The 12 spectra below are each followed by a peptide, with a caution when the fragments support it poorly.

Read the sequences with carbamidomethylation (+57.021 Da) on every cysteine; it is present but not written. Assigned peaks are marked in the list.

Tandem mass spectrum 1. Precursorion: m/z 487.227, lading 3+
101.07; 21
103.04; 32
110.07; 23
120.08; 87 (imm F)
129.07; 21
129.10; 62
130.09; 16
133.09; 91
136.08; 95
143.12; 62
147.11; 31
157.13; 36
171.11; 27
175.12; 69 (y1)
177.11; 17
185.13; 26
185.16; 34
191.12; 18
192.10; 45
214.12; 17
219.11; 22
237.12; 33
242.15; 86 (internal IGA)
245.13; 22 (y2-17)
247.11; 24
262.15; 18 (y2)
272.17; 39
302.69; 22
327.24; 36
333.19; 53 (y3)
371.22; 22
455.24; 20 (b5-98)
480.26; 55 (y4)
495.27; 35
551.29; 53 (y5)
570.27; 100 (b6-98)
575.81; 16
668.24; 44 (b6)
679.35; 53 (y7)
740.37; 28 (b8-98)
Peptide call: RTGS(+79.97)ADIGAAFASR
How sure: 65%
Competing matches: RT(+79.97)GSADIGAAFASR (prob. 30%)
The site of the modification is ambiguous.

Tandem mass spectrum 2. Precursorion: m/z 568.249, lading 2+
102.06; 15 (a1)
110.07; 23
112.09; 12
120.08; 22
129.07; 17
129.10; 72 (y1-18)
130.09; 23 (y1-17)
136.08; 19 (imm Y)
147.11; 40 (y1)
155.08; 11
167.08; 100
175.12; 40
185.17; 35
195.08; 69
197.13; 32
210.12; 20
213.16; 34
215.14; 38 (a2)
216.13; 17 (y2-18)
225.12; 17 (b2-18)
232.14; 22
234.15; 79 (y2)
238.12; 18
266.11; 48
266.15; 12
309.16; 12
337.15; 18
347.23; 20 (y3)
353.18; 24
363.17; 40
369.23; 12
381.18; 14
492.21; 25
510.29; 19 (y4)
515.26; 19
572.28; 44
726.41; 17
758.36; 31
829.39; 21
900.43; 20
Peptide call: ELS(+79.97)SEYISK
How sure: 60%
Competing matches: ELSS(+79.97)EYISK (prob. 40%)
The site of the modification is ambiguous.

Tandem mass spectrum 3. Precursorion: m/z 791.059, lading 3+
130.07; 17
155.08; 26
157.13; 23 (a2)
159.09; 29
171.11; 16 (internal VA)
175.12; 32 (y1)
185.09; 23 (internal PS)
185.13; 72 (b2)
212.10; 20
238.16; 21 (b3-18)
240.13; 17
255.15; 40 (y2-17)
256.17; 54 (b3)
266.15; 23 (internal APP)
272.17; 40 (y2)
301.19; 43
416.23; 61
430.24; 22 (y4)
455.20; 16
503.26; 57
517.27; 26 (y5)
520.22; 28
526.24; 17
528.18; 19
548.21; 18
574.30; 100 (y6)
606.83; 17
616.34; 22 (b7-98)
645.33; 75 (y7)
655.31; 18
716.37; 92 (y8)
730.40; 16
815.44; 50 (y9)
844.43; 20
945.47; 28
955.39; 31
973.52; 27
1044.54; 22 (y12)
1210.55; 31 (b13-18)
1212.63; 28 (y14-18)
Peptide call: ALAPPS(+79.97)PSPSVGSVASAVAAGSGTPR
How sure: 40%
Competing matches: ALAPPSPS(+79.97)PSVGSVASAVAAGSGTPR (prob. 30%); ALAPPSPSPSVGS(+79.97)VASAVAAGSGTPR (prob. 15%); ALAPPSPSPS(+79.97)VGSVASAVAAGSGTPR (prob. 15%)
The site of the modification is ambiguous.

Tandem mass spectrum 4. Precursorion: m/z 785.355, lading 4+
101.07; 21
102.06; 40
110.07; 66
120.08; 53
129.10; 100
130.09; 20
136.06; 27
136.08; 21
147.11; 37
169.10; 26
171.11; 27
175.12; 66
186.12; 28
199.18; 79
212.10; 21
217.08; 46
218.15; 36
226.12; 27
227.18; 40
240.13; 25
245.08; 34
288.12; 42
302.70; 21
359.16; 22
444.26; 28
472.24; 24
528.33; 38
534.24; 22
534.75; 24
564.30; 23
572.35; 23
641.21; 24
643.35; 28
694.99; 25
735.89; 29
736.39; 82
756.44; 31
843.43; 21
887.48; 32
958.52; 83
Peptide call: no confident match

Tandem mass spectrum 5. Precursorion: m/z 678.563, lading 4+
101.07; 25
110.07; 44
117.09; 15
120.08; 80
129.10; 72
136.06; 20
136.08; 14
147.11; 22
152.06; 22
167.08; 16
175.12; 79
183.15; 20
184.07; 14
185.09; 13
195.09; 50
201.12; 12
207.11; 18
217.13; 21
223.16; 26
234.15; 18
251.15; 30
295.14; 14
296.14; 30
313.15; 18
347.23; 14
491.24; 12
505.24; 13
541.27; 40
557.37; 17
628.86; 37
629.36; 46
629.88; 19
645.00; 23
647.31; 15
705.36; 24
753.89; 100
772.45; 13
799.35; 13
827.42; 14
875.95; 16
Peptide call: unidentified

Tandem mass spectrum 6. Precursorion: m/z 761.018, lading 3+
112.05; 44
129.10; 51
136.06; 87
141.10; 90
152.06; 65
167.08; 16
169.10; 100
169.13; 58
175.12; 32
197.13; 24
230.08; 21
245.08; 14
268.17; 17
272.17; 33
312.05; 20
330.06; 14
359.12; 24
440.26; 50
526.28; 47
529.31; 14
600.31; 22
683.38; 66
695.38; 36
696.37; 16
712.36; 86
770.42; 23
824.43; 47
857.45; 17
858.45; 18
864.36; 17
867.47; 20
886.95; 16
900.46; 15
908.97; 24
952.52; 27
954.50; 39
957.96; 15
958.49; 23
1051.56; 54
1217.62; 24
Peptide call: unknown

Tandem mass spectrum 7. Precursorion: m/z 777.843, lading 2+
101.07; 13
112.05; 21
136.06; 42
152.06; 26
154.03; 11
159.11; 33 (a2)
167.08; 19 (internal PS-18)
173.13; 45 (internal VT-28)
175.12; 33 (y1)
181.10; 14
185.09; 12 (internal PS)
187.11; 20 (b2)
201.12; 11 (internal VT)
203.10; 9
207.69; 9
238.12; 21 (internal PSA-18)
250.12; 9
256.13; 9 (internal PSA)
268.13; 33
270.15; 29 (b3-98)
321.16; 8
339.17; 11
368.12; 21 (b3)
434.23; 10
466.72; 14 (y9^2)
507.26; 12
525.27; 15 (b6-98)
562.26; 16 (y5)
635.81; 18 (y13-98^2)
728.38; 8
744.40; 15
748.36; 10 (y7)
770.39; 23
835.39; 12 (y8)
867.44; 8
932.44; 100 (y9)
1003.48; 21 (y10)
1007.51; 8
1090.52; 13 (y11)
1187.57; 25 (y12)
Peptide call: SVT(+79.97)PSAPSSVTNGDR
How sure: 98%
Theoretical neutral mass: 1553.6723 Da

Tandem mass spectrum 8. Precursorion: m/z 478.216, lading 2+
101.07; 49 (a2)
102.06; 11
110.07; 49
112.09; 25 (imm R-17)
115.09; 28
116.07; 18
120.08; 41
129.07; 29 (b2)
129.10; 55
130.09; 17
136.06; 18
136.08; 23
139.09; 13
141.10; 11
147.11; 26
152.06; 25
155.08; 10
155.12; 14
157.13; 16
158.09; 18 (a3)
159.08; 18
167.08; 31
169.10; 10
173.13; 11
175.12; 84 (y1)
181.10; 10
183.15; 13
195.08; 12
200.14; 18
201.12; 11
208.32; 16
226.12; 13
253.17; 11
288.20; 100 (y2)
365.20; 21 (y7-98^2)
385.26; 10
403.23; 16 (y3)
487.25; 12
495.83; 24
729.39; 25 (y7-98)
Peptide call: GAGS(+79.97)SLDIR
How sure: 70%
Competing matches: GAGSS(+79.97)LDIR (prob. 30%)
The site of the modification is ambiguous.

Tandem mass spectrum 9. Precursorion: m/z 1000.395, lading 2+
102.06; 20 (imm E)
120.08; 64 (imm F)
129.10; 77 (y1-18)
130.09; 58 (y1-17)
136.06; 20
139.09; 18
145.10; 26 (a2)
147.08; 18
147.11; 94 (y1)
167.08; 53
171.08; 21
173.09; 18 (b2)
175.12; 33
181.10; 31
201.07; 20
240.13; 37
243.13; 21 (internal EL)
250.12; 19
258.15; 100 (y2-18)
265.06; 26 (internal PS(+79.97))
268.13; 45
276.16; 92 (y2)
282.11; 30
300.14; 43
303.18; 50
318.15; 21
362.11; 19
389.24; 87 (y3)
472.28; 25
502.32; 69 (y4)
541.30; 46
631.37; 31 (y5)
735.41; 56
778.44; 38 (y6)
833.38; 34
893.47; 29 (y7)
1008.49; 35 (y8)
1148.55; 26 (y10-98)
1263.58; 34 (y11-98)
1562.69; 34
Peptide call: ATPS(+79.97)TTDS(+79.97)ADDFELLEK
How sure: 45%
Competing matches: ATPST(+79.97)TDS(+79.97)ADDFELLEK (prob. 25%); ATPSTT(+79.97)DS(+79.97)ADDFELLEK (prob. 15%); AT(+79.97)PSTTDS(+79.97)ADDFELLEK (prob. 5%)
The site of the modification is ambiguous.

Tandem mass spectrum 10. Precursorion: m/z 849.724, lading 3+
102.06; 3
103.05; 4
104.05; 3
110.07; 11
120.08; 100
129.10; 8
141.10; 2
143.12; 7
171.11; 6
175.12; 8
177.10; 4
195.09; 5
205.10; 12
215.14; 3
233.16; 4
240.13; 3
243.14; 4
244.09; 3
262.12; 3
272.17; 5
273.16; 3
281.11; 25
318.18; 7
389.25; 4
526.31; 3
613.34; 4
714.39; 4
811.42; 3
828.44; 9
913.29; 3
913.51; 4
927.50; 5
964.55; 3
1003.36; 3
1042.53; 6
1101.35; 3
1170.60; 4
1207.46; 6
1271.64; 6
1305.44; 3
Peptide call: unassigned

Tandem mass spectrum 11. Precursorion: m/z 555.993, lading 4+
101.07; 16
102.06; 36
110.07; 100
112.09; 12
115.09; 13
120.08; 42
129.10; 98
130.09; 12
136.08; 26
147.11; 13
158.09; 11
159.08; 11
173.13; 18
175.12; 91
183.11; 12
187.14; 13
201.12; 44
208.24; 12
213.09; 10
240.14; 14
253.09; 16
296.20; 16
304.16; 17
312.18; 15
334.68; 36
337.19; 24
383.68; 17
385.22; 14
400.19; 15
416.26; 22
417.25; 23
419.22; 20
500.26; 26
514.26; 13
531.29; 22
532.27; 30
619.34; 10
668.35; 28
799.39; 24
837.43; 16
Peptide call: not identified

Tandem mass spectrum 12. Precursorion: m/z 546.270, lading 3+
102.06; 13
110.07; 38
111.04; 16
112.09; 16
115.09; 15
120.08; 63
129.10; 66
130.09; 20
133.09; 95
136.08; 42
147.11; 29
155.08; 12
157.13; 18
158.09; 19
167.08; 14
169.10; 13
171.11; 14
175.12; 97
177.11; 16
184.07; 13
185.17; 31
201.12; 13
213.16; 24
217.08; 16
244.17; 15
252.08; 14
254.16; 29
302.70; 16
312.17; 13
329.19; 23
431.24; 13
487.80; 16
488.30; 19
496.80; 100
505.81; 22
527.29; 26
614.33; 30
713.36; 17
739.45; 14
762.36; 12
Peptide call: no peptide assigned

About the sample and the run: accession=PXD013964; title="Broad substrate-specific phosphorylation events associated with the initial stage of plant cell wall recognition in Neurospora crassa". The biological material was derived from Neurospora crassa. The instrument used was Q Exactive.